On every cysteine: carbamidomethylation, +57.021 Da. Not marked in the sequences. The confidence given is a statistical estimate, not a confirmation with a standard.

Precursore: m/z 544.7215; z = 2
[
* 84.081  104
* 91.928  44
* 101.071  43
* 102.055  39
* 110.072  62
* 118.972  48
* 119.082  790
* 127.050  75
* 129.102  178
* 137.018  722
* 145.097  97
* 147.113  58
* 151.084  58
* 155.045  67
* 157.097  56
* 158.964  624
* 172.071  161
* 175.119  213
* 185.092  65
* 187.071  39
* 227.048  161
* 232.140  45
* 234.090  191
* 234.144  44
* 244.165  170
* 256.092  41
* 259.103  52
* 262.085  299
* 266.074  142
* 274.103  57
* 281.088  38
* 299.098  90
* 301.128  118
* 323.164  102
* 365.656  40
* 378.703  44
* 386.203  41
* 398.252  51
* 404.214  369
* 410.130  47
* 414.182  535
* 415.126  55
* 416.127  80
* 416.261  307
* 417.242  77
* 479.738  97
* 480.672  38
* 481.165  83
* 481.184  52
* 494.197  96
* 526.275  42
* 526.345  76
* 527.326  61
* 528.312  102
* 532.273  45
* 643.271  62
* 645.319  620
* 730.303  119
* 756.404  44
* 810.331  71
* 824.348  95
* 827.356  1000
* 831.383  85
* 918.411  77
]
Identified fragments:
175.119 y1 +R
232.140 y2 +G
643.271 y5 +NCH
730.303 y6 +S
365.656 y6²⁺
827.356 y7 +P
414.182 y7²⁺
494.197 y8²⁺ +C
262.085 b2 +TC
810.331 y7-NH3
234.090 a2
110.072 Imm-H
Candidate sequences: {"TCPSNCHGR": 0.99}
Molecular formula: C40H65N17O15S2; Theoretical neutral mass: 1087.4287 Da; Precursor error: -0.3 ppm; Explained intensity: 28%; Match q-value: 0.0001; Protein: Tenascin-X (TNXB, P22105); Location: 620-628; Residues the ladder does not order: N5-H7

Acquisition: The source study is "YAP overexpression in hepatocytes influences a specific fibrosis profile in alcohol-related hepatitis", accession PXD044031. The biological material was derived from Homo sapiens. The sample: material: liver tissue; extract: insoluble fraction (RIPA pellet re-extraction). Enzyme: trypsin. Instrument: Q Exactive Plus; fragmentation: HCD.